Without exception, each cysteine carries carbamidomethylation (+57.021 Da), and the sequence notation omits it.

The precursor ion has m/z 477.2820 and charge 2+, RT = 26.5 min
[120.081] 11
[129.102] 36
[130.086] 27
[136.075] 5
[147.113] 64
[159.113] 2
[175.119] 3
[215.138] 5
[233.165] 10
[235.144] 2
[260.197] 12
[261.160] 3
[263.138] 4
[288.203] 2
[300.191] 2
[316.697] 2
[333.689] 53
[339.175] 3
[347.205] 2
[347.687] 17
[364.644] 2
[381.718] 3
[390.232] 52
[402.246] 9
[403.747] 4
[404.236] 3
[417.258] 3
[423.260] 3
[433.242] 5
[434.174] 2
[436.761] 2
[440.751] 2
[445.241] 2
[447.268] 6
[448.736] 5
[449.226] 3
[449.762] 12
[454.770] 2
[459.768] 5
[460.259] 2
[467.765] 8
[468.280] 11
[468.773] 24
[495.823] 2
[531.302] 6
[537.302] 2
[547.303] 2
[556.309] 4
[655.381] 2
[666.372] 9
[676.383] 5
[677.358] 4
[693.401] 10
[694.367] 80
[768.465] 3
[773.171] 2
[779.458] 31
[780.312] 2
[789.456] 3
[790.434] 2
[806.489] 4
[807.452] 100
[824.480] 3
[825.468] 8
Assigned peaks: y1 (147.113), y2 (260.197), y3 (423.260), y4 (537.302), y5 (693.401), y5^2+ (347.205), y6 (806.489), y6^2+ (403.747), b2 (261.160), b3 (417.258), b4 (531.302), b5 (694.367), b5^2+ (347.687), b6 (807.452), y1-H2O (129.102), y1-NH3 (130.086), y5-NH3 (676.383), b5-NH3^2+ (339.175), a2 (233.165), a5 (666.372), a6 (779.458), prec-H2O^2+ (468.280), prec-NH3^2+ (468.773), imm(F) (120.081), imm(Y) (136.075)
Peptide: FLRNYIK - almost certain
Modified residues: none; Molecular formula: C46H72N12O10; Intensity explained: 67%; Precursor neutral mass: 952.549 Da

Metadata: Recorded for this sample: run type: standard. Fragmentation type: HCD. Origin: chemical peptide synthesis.